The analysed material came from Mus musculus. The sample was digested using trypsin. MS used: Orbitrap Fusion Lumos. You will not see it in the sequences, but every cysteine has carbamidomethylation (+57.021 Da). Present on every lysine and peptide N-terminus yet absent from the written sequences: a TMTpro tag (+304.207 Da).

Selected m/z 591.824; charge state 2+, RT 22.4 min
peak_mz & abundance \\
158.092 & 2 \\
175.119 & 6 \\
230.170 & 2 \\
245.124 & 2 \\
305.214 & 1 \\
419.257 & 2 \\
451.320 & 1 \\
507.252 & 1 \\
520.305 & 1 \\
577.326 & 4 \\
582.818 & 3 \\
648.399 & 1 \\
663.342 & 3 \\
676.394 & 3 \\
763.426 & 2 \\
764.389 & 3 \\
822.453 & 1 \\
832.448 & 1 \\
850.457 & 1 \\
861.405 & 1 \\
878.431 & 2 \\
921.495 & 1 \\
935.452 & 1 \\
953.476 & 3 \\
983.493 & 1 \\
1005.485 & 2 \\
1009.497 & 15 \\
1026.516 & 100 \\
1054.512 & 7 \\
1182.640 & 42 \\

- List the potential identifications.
  1) NTGVSSASR | 99%

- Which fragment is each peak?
  158.092: y1-NH3
175.119: y1
245.124: y2-NH3
305.214: tag ion
419.257: b1
507.252: y5
520.305: b2
577.326: b3
582.818: parent-H2O^2
648.399: a4
663.342: y7
676.394: b4
763.426: b5
764.389: y8
832.448: b6-H2O
850.457: b6
921.495: b7
1182.640: parent

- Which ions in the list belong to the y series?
  y1, y5, y7 and y8.

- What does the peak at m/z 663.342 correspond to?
  It is y7 at m/z 663.342: the last 7 residues (GVSSASR), charge 1+.

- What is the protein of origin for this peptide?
  Regulation of nuclear pre-mRNA domain-containing protein 2 (Rprd2, Q6NXI6), residues 488 to 496.

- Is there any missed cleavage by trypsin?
  Missed sites: 0.